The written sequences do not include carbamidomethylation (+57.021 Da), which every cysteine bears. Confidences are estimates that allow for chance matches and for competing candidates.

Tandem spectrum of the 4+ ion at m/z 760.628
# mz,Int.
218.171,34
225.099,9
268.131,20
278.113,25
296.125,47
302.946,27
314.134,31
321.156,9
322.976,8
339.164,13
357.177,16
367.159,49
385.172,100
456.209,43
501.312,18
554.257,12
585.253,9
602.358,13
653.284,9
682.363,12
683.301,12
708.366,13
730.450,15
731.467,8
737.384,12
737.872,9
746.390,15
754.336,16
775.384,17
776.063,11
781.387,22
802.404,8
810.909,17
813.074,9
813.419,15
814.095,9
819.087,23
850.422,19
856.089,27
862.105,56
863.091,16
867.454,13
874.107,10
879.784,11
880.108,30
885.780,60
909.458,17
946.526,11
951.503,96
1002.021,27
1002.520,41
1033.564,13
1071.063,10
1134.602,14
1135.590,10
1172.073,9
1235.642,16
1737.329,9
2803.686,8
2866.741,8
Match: [Gln->pyro-Glu]-QTTAAELDSHTPALEQQTTSSEKTPTKR
Assignment confidence: 99%
PTMs: cyclisation to pyroglutamate on the N-terminus
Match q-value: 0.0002
Protein: Methylcytosine dioxygenase TET2 (TET2, Q6N021)
Protein positions: 1068-1095
Peak labels: 225.099 = internal-SH, 296.125 = b(3)-18, 314.134 = b(3), 357.177 = a(4), 367.159 = b(4)-18, 385.172 = b(4), 456.209 = b(5), 501.312 = y(4), 585.253 = b(6), 602.358 = y(5), 682.363 = y(12)^2, 730.450 = y(6), 737.384 = y(13)-18^2, 737.872 = y(13)-17^2, 746.390 = y(13)^2, 781.387 = y(21)^3, 802.404 = y(14)-17^2, 810.909 = y(14)^2, 819.087 = y(22)^3, 862.105 = y(23)^3, 867.454 = y(15)^2, 885.780 = y(24)^3, 909.458 = y(25)^3, 946.526 = y(8), 951.503 = y(17)^2, 1002.021 = y(18)^2, 1002.520 = y(18)^2 iso1, 1033.564 = y(9), 1134.602 = y(10), 1235.642 = y(11)

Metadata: organism=Homo sapiens. Sample conditions: strain: HEK293; material: cells; extract: FLAG immunoprecipitation. Proteins were proteolysed with trypsin. Instrument: Q Exactive HF, HCD.